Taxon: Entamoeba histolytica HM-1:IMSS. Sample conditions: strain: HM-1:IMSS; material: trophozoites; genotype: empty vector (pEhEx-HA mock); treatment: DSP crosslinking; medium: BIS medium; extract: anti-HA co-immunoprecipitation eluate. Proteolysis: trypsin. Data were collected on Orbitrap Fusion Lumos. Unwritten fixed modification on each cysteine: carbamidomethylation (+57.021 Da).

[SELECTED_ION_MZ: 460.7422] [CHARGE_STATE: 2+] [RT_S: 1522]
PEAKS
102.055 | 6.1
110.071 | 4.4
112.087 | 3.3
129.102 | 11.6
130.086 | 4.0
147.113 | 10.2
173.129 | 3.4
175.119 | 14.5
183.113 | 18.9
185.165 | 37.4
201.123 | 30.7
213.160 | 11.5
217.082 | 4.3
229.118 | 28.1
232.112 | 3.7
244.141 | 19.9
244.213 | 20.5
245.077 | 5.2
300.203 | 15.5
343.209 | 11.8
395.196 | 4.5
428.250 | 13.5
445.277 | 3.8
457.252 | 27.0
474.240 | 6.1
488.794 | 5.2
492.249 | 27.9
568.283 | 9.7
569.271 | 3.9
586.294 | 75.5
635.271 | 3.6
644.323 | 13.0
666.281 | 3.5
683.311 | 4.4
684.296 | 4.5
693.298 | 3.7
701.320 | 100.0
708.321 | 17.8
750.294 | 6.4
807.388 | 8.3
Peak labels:
* 185.165 = a2
* 492.249 = y4
* 708.321 = y6
* 428.250 = y4-CH4SO
* 644.323 = y6-CH4SO
* 129.102 = y1-H2O
* 213.160 = b2
* 147.113 = y1
* 807.388 = y7
* 474.240 = y4-H2O
* 395.196 = y3
* 130.086 = y1-NH3
Matches:
1. IVTDPTM[+15.9949]K: confident
PTMs: oxidation on M7
Elemental formula: C39H69N9O14S
Calculated mass: 919.4685 Da
Precursor error: +1.5 ppm
Bonds covered: 5 of 7
Source protein: Uncharacterized protein (EHI_167700, C4M7Z1)
Taxon: Entamoeba histolytica
Order not fixed by the main ion series: T3-D4, T6-M7